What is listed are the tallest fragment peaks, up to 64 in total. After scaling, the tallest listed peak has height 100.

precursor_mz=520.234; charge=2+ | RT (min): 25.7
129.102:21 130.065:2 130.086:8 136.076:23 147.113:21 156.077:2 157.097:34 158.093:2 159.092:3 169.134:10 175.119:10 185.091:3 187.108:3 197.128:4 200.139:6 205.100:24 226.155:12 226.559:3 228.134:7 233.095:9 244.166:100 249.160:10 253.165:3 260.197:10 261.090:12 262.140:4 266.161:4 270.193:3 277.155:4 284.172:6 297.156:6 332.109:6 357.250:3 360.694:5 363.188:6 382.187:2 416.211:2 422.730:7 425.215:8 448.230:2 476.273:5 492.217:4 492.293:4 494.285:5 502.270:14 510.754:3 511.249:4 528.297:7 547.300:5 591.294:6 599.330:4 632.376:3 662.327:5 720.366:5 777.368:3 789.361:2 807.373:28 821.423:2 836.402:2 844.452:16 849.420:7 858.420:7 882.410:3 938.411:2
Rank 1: TMSEDLTDK (confident)
Formula: C41H70N10O19S | Share of listed intensity explained: 26% | Protein match: DUF1722 domain-containing protein (Ferpe_1642, H9UDV7) | Organism: Fervidobacterium pennivorans
Assigned peaks:
129.102,y_1-18
130.086,y_1-17
147.113,y_1
205.100,a_2
233.095,b_2
262.140,y_2
332.109,internal SED
363.188,y_3
476.273,y_4
591.294,y_5
789.361,y_7-18
807.373,y_7
938.411,y_8
Probably mixed in: YGRDVWSR, 2+, precursor 519.76. Ions: y_1 175.119, y_3 448.230, b_4 492.217, y_4 547.300, y_5 662.327, b_6 777.368

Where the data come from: Species: Fervidobacterium pennivorans DSM 9078. Sample details: strain: DSM 9078; genome: CP003260. Digest: trypsin. The instrument used was Orbitrap Exploris 480.